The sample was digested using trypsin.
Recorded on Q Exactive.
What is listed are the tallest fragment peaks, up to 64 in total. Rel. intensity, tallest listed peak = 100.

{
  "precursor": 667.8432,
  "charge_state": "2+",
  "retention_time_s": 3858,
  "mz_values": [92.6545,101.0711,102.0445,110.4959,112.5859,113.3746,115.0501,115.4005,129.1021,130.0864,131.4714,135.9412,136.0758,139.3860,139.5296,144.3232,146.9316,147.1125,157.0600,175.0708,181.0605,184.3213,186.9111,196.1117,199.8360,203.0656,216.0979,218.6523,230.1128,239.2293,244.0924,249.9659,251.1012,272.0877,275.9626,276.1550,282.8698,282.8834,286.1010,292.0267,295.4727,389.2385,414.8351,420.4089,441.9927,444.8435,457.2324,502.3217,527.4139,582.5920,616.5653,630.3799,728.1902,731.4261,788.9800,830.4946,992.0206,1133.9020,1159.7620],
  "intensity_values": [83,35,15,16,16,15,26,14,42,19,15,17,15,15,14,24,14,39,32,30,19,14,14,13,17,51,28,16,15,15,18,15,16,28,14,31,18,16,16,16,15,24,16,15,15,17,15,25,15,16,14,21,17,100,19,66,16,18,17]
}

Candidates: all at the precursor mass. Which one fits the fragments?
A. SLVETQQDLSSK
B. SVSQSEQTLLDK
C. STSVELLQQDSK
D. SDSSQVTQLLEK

Option: D; peptide: SDSSQVTQLLEK. Matched b and y fragment ions: 1 for A, 1 for B, 1 for C and 8 for D.

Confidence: 99%
Fragment matches:
101.0711: immonium Q
129.1021: y1-H2O
130.0864: y1-NH3
147.1125: y1
175.0708: a2
203.0656: b2
272.0877: b3-H2O
276.1550: y2
389.2385: y3
502.3217: y4
630.3799: y5
731.4261: y6
830.4946: y7